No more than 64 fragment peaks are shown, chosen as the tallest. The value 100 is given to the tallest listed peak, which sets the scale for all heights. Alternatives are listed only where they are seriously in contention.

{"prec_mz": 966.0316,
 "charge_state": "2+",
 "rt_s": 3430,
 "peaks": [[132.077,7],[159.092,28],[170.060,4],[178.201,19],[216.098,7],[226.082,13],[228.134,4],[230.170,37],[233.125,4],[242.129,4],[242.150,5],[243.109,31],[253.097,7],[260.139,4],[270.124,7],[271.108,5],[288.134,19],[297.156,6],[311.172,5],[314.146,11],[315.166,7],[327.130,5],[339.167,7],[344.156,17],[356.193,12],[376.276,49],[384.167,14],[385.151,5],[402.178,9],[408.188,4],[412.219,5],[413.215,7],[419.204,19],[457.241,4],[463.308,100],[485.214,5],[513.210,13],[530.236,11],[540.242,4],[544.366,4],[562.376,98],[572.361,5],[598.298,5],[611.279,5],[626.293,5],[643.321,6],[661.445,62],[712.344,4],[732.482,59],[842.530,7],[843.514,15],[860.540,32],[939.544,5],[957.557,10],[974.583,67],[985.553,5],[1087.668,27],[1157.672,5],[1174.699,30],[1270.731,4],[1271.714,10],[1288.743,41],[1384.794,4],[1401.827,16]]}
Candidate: WTNQLNSLNQAVVSK[TMT6plex] (99%)
Molecular formula: C82[13C]4H140N23[15N]O26; Theoretical neutral mass: 1930.0475 Da; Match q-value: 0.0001; Protein: COP9 signalosome complex subunit 2 (Cops2, P61202); Position in protein: 427-441; Taxon: Mus musculus; Observed mass: 1930.049 Da; Order not shown by the fragments: W1-T2
Interpreted peaks: 159.092 is imm. W | 216.098 is int TN | 228.134 is int LN | 230.170 is whole tag | 242.150 is int QL | 243.109 is int NQ | 260.139 is a2 | 270.124 is b2-H2O | 288.134 is b2 | 297.156 is int LNS-H2O | 314.146 is int NQA | 315.166 is int LNS | 344.156 is int TNQ | 356.193 is int NQL | 376.276 is y1 | 384.167 is b3-H2O | 385.151 is b3-NH3 | 402.178 is b3 | 413.215 is int NQAV | 457.241 is int TNQL | 463.308 is y2 | 513.210 is b4-NH3 | 530.236 is b4 | 544.366 is y3-H2O | 562.376 is y3 | 626.293 is b5-NH3 | 643.321 is b5 | 661.445 is y4 | 732.482 is y5 | 842.530 is y6-H2O | 843.514 is y6-NH3 | 860.540 is y6 | 957.557 is y7-NH3 | 974.583 is y7 | 1087.668 is y8 | 1157.672 is y9-NH3 | 1174.699 is y9 | 1270.731 is y10-H2O | 1271.714 is y10-NH3 | 1288.743 is y10 | 1384.794 is y11-NH3 | 1401.827 is y11

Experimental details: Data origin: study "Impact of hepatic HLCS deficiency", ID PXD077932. Taxonomy: Mus musculus. The sample: run type: fraction series; material: liver; genotype: Hlcs floxed; time: 24 h fasted; tmt mix: eGFP-injected control and iCre-injected Hlcs liver knockout; fraction: 5. Protease: trypsin. Recorded with HCD fragmentation (instrument: Orbitrap Fusion Lumos).